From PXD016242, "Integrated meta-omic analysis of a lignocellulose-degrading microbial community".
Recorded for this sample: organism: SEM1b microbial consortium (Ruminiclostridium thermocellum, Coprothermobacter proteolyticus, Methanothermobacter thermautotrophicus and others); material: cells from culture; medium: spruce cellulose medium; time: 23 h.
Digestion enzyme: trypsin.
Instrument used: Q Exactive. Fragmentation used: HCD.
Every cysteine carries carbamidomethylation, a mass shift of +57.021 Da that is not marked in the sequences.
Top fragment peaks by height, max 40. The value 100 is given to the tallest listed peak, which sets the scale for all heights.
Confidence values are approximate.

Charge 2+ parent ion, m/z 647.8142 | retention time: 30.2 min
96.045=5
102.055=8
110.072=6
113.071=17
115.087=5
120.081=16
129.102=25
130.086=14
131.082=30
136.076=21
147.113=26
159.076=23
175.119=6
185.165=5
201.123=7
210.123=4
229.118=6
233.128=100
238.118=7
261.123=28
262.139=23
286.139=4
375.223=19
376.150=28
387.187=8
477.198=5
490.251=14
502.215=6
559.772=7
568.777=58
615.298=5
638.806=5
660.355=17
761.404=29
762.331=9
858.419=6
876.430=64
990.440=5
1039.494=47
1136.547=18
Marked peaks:
129.102  y1-H2O
130.086  y1-NH3
131.082  a2
136.076  Y immonium
147.113  y1
159.076  b2
201.123  internal LD-CO
229.118  internal LD
233.128  internal PY-CO
238.118  b3-H2O
261.123  internal PY
262.139  y2
286.139  internal GLD
375.223  y3
376.150  internal PYD
387.187  internal DTGL
477.198  internal TPYD
490.251  y4
559.772  y10-H2O^2
568.777  y10^2
638.806  precursor-H2O^2
660.355  y6
761.404  y7
858.419  y8-H2O
876.430  y8
1039.494  y9
1136.547  y10
First choice: GTPYDTGLDLDK (99%)
Modified residues: none
Mass error: +3.8 ppm
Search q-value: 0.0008
Protein: Conserved carboxylase region (Cthe_0701, A3DDA7)
Residues: 251-262
Organism: Acetivibrio thermocellus
Stretches of unproven order: G1-T2, G7-L8